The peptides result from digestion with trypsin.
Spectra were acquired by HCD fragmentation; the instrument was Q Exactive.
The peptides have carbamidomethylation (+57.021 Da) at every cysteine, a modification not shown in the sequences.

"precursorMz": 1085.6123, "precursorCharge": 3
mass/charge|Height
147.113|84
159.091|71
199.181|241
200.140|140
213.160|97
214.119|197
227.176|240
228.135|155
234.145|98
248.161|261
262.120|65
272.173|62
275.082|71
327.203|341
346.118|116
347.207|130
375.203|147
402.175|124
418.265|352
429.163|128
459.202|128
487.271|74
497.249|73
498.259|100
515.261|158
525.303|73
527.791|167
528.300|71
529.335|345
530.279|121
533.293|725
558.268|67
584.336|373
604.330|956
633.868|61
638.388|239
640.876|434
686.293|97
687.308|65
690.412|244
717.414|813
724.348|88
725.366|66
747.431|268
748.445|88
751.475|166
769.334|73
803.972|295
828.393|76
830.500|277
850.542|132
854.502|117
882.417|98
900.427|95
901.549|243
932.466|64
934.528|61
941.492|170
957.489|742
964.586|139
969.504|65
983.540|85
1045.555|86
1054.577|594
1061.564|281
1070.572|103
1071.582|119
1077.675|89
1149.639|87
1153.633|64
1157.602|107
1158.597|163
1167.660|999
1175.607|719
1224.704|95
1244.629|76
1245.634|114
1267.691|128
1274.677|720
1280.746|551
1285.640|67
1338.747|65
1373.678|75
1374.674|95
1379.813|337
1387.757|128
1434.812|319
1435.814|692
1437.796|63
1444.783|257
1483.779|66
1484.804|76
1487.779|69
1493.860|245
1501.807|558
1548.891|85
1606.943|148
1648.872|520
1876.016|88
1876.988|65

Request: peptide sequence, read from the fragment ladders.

In neutral form, the 3+ precursor at m/z 1085.6123 has a mass of 3253.815 Da.

y series (read from the C-terminus; start 19.018, water plus a proton):
y1 147.113: +128.095 = K
y2 248.161: +101.048 = T
y4 418.265: +170.104 = a gap (could be A + V, or G + L/I, in either order)
y5 533.293: +115.028 = tentatively D
y6 604.330: +71.037 = A
y7 717.414: +113.084 = L/I
y8 830.500: +113.086 = L/I
y10 1061.564: +231.064 = a gap (could be A + C(+57.02), in either order)
y11 1175.607: +114.043 = N
y12 1274.677: +99.070 = V
y13 1387.757: +113.080 = L/I
y14 1444.783: +57.026 = G
y15 1501.807: +57.024 = G
y16 1648.872: +147.065 = F
Interval from the last y ion to the full peptide (MH+): 1605.95 = a stretch of undetermined residues

b series, N-terminal residue first, counted from a proton (1.007):
b2 227.176: +226.169 = tentatively L/I + L/I
b ion 530.279: +303.103 = a stretch of undetermined residues
b ion 854.502: +324.223 = a stretch of undetermined residues
b ion 983.540: +129.038 = E
b ion 1054.577: +71.037 = A
b ion 1167.660: +113.083 = L/I
b ion 1280.746: +113.086 = L/I
b ion 1379.813: +99.067 = V
b ion 1493.860: +114.047 = N
b ion 1606.943: +113.083 = L/I

What the steps support is <gap 226.169><gap 303.103><gap 324.223>EALLVNLFGGLVN<gap 231.064>LLA<gap 115.028><gap 170.104>TK; they leave the rest open. L stands for leucine or isoleucine, which have the same mass.

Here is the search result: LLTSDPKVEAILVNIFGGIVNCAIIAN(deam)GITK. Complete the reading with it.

226.169 Da is LL, whose residues add up to 226.168.
303.103 Da is TSD, whose residues add up to 303.107.
324.223 Da is PKV, whose residues add up to 324.216.
231.064 Da is C(cam)A, whose residues add up to 231.068.
115.028 Da is N(deam), whose residues add up to 115.027.
170.104 Da is GI, whose residues add up to 170.106.
Calculated mass 3253.800 Da; observed 3253.815 Da.

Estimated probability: 99%
Peaks accounted for:
147.113 y1
248.161 y2
418.265 y4
533.293 y5
604.330 y6
717.414 y7
830.500 y8
1061.564 y10
1175.607 y11
1274.677 y12
1387.757 y13
1444.783 y14
1501.807 y15
1648.872 y16
227.176 b2
530.279 b5
854.502 b8
983.540 b9
1054.577 b10
527.791 b10²⁺
1167.660 b11
584.336 b11²⁺
1280.746 b12
640.876 b12²⁺
1379.813 b13
690.412 b13²⁺
1493.860 b14
747.431 b14²⁺
1606.943 b15
803.972 b15²⁺
934.528 b18²⁺
1157.602 y11-H2O
199.181 a2
200.140 int(NI-CO)
213.160 int(LV)
214.119 int(VN)
228.135 int(NI)
262.120 int(FGG)
275.082 int(NC)
327.203 int(LVN)
346.118 int(NCA)
375.203 int(NIF)
459.202 int(NCAI)
525.303 int(PKVEA)
638.388 int(PKVEAI)